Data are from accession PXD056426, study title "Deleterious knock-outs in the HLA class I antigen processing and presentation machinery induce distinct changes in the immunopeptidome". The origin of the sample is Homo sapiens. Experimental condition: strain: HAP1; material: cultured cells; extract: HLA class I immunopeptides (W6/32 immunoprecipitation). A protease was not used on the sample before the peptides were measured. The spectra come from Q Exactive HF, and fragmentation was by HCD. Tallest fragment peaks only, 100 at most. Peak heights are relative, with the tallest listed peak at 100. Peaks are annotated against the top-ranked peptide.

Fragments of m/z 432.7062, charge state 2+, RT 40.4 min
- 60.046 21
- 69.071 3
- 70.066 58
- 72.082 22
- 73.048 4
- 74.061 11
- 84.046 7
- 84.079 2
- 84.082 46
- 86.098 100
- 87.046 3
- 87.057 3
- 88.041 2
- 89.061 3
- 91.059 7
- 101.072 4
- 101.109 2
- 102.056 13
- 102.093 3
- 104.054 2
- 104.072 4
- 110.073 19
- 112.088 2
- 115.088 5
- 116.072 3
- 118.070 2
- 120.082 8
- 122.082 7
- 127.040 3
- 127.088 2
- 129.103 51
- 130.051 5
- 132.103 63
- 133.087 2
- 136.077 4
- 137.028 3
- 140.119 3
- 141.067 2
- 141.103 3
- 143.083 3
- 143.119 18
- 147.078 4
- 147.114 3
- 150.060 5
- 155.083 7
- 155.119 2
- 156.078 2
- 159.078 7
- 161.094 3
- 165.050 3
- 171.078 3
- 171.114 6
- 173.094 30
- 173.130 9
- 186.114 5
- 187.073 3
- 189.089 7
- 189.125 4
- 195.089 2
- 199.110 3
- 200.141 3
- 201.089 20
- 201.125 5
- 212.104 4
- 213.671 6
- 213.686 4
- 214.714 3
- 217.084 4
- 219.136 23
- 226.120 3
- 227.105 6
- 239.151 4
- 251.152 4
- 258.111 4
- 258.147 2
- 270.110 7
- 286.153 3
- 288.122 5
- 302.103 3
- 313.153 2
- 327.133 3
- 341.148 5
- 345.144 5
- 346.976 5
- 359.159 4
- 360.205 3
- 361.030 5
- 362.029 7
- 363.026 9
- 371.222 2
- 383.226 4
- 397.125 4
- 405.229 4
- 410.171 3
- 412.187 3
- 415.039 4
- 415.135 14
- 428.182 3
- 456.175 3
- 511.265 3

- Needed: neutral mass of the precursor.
  Multiplying (m/z − 1.00728) by 2 gives a neutral mass of 863.398 Da.

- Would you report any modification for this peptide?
  No, none.

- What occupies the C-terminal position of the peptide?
  L/I, that is, leucine or isoleucine.

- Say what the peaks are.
  132.103,y1 +L
219.136,y2 +S
201.089,b2 +AE
258.111,b3 +G
359.159,b4 +T
201.125,y2-H2O
341.148,b4-H2O
412.187,b5-H2O
173.094,a2
270.110,internal-EGT-H2O
288.122,internal-EGT
345.144,internal-GTAD
60.046,immonium S
74.061,immonium T
84.046,immonium E-H2O
86.098,immonium L/I
88.041,immonium D
102.056,immonium E

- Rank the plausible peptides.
  - AEGTADTSL (confidence 0.99)

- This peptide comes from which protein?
  F-box only protein 46 (FBXO46, Q6PJ61), residues 437 to 445.

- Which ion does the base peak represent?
  The identity of the m/z 86.098 peak is immonium L/I: the immonium ion of leucine or isoleucine.